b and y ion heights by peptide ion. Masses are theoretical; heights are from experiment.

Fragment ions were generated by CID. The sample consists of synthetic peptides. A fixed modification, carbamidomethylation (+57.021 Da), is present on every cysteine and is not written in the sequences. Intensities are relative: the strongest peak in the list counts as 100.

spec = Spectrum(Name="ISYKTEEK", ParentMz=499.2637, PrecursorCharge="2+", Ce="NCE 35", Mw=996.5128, mz=[147.113, 201.123, 246.644, 276.155, 317.674, 364.187, 399.206, 405.198, 426.211, 442.722, 506.246, 593.329, 634.341, 722.372, 797.404, 851.415, 884.436], intensity=[7.0, 14.0, 2.3, 48.8, 2.3, 7.0, 72.1, 4.7, 14.0, 100.0, 16.3, 4.7, 25.6, 69.8, 53.5, 20.9, 30.2], ann=["y1", "b2", "b4++", "y2", "y5++", "b3", "y6++", "y3", "b7++", "y7++", "y4", "b5", "y5", "b6", "y6", "b7", "y7"])

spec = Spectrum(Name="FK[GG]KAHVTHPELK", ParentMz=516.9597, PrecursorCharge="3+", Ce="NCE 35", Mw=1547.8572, mz=[195.123, 243.650, 260.197, 312.179, 362.703, 363.706, 389.239, 390.214, 412.237, 413.240, 463.764, 480.767, 486.292, 532.293, 580.820, 589.346, 623.351, 645.341, 701.402, 701.883, 724.399, 726.405, 823.467, 825.473, 926.521, 1063.580], intensity=[1.0, 3.0, 23.0, 2.0, 3.0, 9.0, 2.0, 6.0, 5.0, 21.0, 8.0, 8.0, 20.0, 13.0, 19.0, 3.0, 8.0, 100.0, 4.0, 21.0, 15.0, 5.0, 4.0, 3.0, 1.0, 2.0], ann=["y3++", "y4++", "y2", "y5++", "y6++", "b5++", "y3", "b2", "y7++", "b6++", "b7++", "y8++", "y4", "b8++", "b9++", "b4", "y5", "b10++", "y11++", "b11++", "y6", "b5", "y7", "b6", "b7", "b8"])

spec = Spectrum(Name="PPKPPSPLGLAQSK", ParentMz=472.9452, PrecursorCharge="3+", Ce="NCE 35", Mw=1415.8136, mz=[195.113, 234.145, 302.177, 302.676, 323.208, 351.203, 362.203, 407.745, 420.261, 433.241, 436.255, 450.761, 492.797, 517.313, 528.316, 546.325, 547.814, 592.345, 603.346, 604.345, 611.861, 635.861, 660.388, 716.430, 813.483, 814.482, 871.504, 900.515, 997.568, 1094.620], intensity=[2.0, 4.0, 1.0, 8.0, 5.0, 11.0, 3.0, 100.0, 2.0, 21.0, 9.0, 3.0, 8.0, 1.0, 3.0, 12.0, 50.0, 6.0, 98.0, 50.0, 9.0, 4.0, 75.0, 18.0, 14.0, 8.0, 1.0, 2.0, 1.0, 7.0], ann=["b2", "y2", "y6++", "b6++", "b3", "b7++", "y3", "b8++", "b4", "y4", "b9++", "y9++", "b10++", "b5", "b11++", "y5", "y11++", "b12++", "y6", "b6", "y12++", "b13++", "y13++", "y7", "y8", "b8", "b9", "y9", "y10", "y11"])

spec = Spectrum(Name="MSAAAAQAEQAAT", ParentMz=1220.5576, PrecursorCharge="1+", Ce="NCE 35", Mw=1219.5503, mz=[503.228, 590.278, 631.287, 702.324, 718.337, 789.374, 831.367, 860.411, 931.448, 959.425, 1002.485, 1030.462, 1101.499], intensity=[2.0, 1.0, 6.0, 6.0, 5.0, 2.0, 18.0, 3.0, 4.0, 37.0, 3.0, 78.0, 100.0], ann=["b6", "y6", "b7", "b8", "y7", "y8", "b9", "y9", "y10", "b10", "y11", "b11", "b12"])

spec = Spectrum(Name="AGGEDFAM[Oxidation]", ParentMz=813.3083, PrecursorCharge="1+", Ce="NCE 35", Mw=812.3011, mz=[237.090, 315.130, 384.159, 430.157, 499.186, 577.225, 628.228, 648.262, 685.250, 742.271], intensity=[3.0, 4.0, 22.0, 13.0, 11.0, 46.0, 2.0, 100.0, 14.0, 3.0], ann=["y2", "b4", "y3", "b5", "y4", "b6", "y5", "b7", "y6", "y7"])

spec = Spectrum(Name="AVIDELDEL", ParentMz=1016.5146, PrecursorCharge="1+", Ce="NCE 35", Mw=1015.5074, mz=[399.224, 528.266, 618.298, 641.350, 733.325, 756.377, 846.409, 885.420], intensity=[2.0, 12.0, 3.0, 18.0, 5.0, 28.0, 7.0, 100.0], ann=["b4", "b5", "y5", "b6", "y6", "b7", "y7", "b8"])

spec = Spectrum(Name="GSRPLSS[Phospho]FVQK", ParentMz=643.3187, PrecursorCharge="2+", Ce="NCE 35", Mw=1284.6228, mz=[256.153, 275.171, 299.669, 301.162, 344.657, 374.240, 383.168, 388.173, 398.215, 444.715, 456.702, 493.241, 506.237, 511.299, 521.308, 570.266, 571.292, 598.331, 614.808, 688.307, 765.329, 775.339, 888.423, 912.398, 985.475, 1011.466, 1139.525, 1141.577], intensity=[2.0, 25.0, 12.0, 79.0, 3.0, 19.0, 3.0, 20.0, 5.0, 3.0, 4.0, 5.0, 10.0, 27.0, 100.0, 27.0, 33.0, 32.0, 34.0, 7.0, 13.0, 11.0, 13.0, 13.0, 95.0, 75.0, 53.0, 2.0], ann=["b5++", "y2", "b6++", "b3", "y5++", "y3", "b7++", "y6++", "b4", "y7++", "b8++", "y8++", "b9++", "b5", "y4", "b10++", "y9++", "b6", "y10++", "y5", "b7", "y6", "y7", "b8", "y8", "b9", "b10", "y9"])

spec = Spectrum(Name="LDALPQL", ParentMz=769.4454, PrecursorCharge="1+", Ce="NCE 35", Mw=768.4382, mz=[300.155, 357.213, 413.239, 470.297, 510.292, 541.334, 638.351, 656.361], intensity=[1.0, 100.0, 1.0, 3.0, 3.0, 1.0, 14.0, 3.0], ann=["b3", "y3", "b4", "y4", "b5", "y5", "b6", "y6"])

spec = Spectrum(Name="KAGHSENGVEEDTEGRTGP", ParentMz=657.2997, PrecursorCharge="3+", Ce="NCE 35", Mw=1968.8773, mz=[241.130, 244.135, 257.161, 274.140, 359.180, 362.672, 391.183, 394.220, 416.693, 430.241, 440.717, 481.252, 487.262, 505.239, 545.736, 569.760, 595.270, 610.294, 616.305, 623.781, 627.273, 677.797, 680.802, 717.353, 724.337, 742.318, 745.324, 770.829, 781.359, 788.840, 832.380, 848.880, 857.369, 880.427, 885.880, 899.404, 921.398, 927.914, 961.422, 1009.470, 1090.465, 1138.512, 1253.539], intensity=[3.2, 3.2, 1.1, 7.4, 4.3, 4.3, 6.4, 7.4, 2.1, 11.7, 52.1, 6.4, 95.8, 59.6, 10.6, 86.2, 10.6, 12.8, 74.5, 21.3, 100.0, 52.1, 8.5, 50.0, 13.8, 63.8, 4.3, 14.9, 28.7, 5.3, 37.2, 76.6, 3.2, 31.9, 7.4, 44.7, 5.3, 80.9, 25.5, 17.0, 21.3, 4.3, 3.2], ann=["b5++", "y5++", "b3", "y3", "y7++", "b7++", "b8++", "b4", "y8++", "y4", "b9++", "b5", "y5", "b10++", "y10++", "b11++", "y11++", "b6", "y6", "y12++", "b12++", "b13++", "y13++", "y7", "b7", "b14++", "y14++", "b15++", "b8", "y15++", "y8", "b16++", "y16++", "b9", "y17++", "b17++", "y18++", "b18++", "y9", "b10", "y10", "b11", "b12"])

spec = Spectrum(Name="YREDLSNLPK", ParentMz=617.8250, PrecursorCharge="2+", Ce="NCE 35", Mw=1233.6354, mz=[244.166, 320.172, 357.250, 439.704, 449.214, 471.293, 496.246, 536.293, 558.325, 564.241, 671.409, 677.325, 764.357, 786.436, 878.400, 915.478, 991.484], intensity=[35.0, 2.0, 3.0, 2.0, 2.0, 2.0, 4.0, 1.0, 4.0, 27.0, 19.0, 5.0, 4.0, 3.0, 25.0, 6.0, 100.0], ann=["y2", "b2", "y3", "b7++", "b3", "y4", "b8++", "y9++", "y5", "b4", "y6", "b5", "b6", "y7", "b7", "y8", "b8"])

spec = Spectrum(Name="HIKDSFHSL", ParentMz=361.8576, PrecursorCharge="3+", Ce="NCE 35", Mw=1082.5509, mz=[110.071, 132.102, 219.134, 247.640, 251.150, 291.156, 295.650, 353.164, 356.193, 417.211, 433.219, 473.753, 476.735, 503.261, 590.293], intensity=[2.0, 4.0, 8.0, 9.0, 5.0, 1.0, 3.0, 4.0, 100.0, 1.0, 24.0, 3.0, 24.0, 1.0, 4.0], ann=["imm(H)", "y1", "y2", "b4++", "b2", "b5++", "y5++", "y6++", "y3", "y7++", "b7++", "y8++", "b8++", "y4", "y5"])

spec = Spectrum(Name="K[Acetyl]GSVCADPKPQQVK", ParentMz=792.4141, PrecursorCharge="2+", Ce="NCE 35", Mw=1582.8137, mz=[228.134, 315.166, 414.235, 574.265, 599.351, 635.335, 645.302, 678.851, 707.361, 719.361, 760.329, 824.499, 939.526, 985.477, 1010.563, 1170.594, 1210.589, 1269.662, 1338.647], intensity=[1.0, 1.0, 2.0, 2.0, 14.0, 2.0, 1.0, 5.0, 1.0, 4.0, 78.0, 100.0, 4.0, 5.0, 2.0, 8.0, 1.0, 1.0, 1.0], ann=["b2", "b3", "b4", "b5", "y5", "y11++", "b6", "y12++", "y13++", "b13++", "b7", "y7", "y8", "b9", "y9", "y10", "b11", "y11", "b12"])